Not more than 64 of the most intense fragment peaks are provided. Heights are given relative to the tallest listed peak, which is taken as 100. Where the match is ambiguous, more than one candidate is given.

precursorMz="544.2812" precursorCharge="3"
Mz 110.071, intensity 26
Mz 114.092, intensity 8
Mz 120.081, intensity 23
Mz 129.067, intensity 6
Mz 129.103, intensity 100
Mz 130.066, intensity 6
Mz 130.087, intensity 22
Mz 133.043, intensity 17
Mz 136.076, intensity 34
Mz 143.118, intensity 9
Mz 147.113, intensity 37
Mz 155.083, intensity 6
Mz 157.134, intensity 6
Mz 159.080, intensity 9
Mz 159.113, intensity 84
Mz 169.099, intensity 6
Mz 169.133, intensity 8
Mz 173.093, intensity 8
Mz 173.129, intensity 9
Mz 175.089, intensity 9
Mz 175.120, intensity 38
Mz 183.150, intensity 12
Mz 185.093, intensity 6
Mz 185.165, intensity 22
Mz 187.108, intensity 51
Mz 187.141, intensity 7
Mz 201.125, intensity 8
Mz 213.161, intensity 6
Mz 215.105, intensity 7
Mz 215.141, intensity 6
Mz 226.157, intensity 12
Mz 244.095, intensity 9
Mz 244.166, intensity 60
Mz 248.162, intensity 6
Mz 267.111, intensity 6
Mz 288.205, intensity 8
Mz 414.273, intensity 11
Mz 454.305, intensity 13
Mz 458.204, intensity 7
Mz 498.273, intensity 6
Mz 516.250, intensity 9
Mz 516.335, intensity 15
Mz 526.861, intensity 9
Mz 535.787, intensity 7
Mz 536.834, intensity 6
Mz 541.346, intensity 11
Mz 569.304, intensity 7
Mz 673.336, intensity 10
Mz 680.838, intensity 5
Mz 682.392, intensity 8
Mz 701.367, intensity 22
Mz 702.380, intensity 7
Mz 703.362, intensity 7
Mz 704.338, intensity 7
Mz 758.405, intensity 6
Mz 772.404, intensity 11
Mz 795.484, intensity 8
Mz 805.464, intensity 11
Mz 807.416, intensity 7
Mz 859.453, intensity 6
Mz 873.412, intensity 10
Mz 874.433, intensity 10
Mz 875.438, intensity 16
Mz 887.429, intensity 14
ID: SVKVW[Oxidation]QDAC[Carbamidomethyl]SPLPK
Assignment confidence: moderate
Not ruled out: none close
Measured neutral mass: 1629.822 Da
Ions assigned:
Mz 110.071, intensity 26, annotation unassigned
Mz 114.092, intensity 8, annotation unassigned
Mz 120.081, intensity 23, annotation unassigned
Mz 129.067, intensity 6, annotation unassigned
Mz 129.103, intensity 100, annotation y1-18
Mz 130.066, intensity 6, annotation unassigned
Mz 130.087, intensity 22, annotation y1-17
Mz 133.043, intensity 17, annotation immonium C(cam)
Mz 136.076, intensity 34, annotation unassigned
Mz 143.118, intensity 9, annotation unassigned
Mz 147.113, intensity 37, annotation y1
Mz 155.083, intensity 6, annotation unassigned
Mz 157.134, intensity 6, annotation unassigned
Mz 159.080, intensity 9, annotation unassigned
Mz 159.113, intensity 84, annotation a2
Mz 169.099, intensity 6, annotation b2-18
Mz 169.133, intensity 8, annotation unassigned
Mz 173.093, intensity 8, annotation unassigned
Mz 173.129, intensity 9, annotation unassigned
Mz 175.089, intensity 9, annotation unassigned
Mz 175.120, intensity 38, annotation unassigned
Mz 183.150, intensity 12, annotation unassigned
Mz 185.093, intensity 6, annotation unassigned
Mz 185.165, intensity 22, annotation unassigned
Mz 187.108, intensity 51, annotation b2
Mz 187.141, intensity 7, annotation unassigned
Mz 201.125, intensity 8, annotation unassigned
Mz 213.161, intensity 6, annotation unassigned
Mz 215.105, intensity 7, annotation unassigned
Mz 215.141, intensity 6, annotation unassigned
Mz 226.157, intensity 12, annotation y2-18
Mz 244.095, intensity 9, annotation unassigned
Mz 244.166, intensity 60, annotation y2
Mz 248.162, intensity 6, annotation unassigned
Mz 267.111, intensity 6, annotation unassigned
Mz 288.205, intensity 8, annotation unassigned
Mz 414.273, intensity 11, annotation b4
Mz 454.305, intensity 13, annotation y4
Mz 458.204, intensity 7, annotation unassigned
Mz 498.273, intensity 6, annotation unassigned
Mz 516.250, intensity 9, annotation unassigned
Mz 516.335, intensity 15, annotation unassigned
Mz 526.861, intensity 9, annotation unassigned
Mz 535.787, intensity 7, annotation unassigned
Mz 536.834, intensity 6, annotation unassigned
Mz 541.346, intensity 11, annotation unassigned
Mz 569.304, intensity 7, annotation unassigned
Mz 673.336, intensity 10, annotation unassigned
Mz 680.838, intensity 5, annotation unassigned
Mz 682.392, intensity 8, annotation unassigned
Mz 701.367, intensity 22, annotation y6
Mz 702.380, intensity 7, annotation unassigned
Mz 703.362, intensity 7, annotation unassigned
Mz 704.338, intensity 7, annotation unassigned
Mz 758.405, intensity 6, annotation unassigned
Mz 772.404, intensity 11, annotation y7
Mz 795.484, intensity 8, annotation unassigned
Mz 805.464, intensity 11, annotation unassigned
Mz 807.416, intensity 7, annotation unassigned
Mz 859.453, intensity 6, annotation unassigned
Mz 873.412, intensity 10, annotation unassigned
Mz 874.433, intensity 10, annotation unassigned
Mz 875.438, intensity 16, annotation unassigned
Mz 887.429, intensity 14, annotation y8

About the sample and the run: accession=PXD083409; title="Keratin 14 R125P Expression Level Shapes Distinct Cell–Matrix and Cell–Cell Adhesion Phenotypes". The sample material stems from Homo sapiens. Protein digestion was performed with trypsin. The measurements were made on Q Exactive HF.